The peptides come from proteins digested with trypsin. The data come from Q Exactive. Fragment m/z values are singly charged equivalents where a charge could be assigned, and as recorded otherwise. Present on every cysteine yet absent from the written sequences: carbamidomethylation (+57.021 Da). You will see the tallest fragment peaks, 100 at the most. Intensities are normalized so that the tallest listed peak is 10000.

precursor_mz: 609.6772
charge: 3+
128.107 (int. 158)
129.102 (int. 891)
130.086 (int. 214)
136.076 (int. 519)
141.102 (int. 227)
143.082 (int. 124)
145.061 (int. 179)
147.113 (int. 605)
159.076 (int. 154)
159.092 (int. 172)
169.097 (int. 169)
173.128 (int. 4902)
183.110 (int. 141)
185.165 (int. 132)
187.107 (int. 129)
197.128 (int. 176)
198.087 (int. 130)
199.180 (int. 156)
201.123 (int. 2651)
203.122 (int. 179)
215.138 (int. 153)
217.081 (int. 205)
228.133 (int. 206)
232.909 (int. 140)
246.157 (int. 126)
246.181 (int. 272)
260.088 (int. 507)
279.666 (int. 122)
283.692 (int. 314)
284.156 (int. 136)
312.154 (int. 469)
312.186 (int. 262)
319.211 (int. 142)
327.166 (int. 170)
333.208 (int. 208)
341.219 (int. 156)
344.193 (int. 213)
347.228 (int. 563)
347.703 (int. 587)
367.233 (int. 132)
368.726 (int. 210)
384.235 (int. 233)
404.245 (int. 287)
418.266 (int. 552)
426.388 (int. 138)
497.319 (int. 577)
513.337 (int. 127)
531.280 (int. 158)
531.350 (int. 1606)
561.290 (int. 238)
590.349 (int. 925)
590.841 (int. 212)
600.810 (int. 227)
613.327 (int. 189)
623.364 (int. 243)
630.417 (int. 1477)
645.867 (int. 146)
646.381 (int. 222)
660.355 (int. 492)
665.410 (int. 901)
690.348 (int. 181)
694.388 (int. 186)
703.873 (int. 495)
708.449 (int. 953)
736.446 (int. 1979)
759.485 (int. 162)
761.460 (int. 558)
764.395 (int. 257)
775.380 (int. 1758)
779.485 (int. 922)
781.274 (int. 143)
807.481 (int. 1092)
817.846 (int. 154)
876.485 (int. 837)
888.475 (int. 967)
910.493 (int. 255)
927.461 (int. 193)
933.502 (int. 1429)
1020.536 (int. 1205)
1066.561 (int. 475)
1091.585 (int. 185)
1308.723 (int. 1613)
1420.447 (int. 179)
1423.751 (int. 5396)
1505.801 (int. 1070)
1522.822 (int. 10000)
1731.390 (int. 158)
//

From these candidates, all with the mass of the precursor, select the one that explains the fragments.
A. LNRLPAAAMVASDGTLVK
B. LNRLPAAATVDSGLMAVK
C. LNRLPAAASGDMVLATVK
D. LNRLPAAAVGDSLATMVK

Candidate C. Matching the b and y ions to the spectrum gives 13 for A, 13 for B, 21 for C and 13 for D.

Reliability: 99%
Ion assignments: y_1 = 147.113; y_2 = 246.181; y_3 = 347.228; y_4 = 418.266; y_5 = 531.350; y_6 = 630.417; y_7 = 761.460; y_8 = 876.485; y_9 = 933.502; y_10 = 1020.536; y_11 = 1091.585; b_2 = 228.133; b_3 = 384.235; b_4 = 497.319; b_6 = 665.410; b_6^2 = 333.208; b_7 = 736.446; b_7^2 = 368.726; b_8 = 807.481; b_8^2 = 404.245; b_11 = 1066.561; y_1-18 = 129.102; y_1-17 = 130.086; y_4-17^2 = 201.123; y_5-18 = 513.337; a_7 = 708.449; a_8 = 779.485; internal SGD = 260.088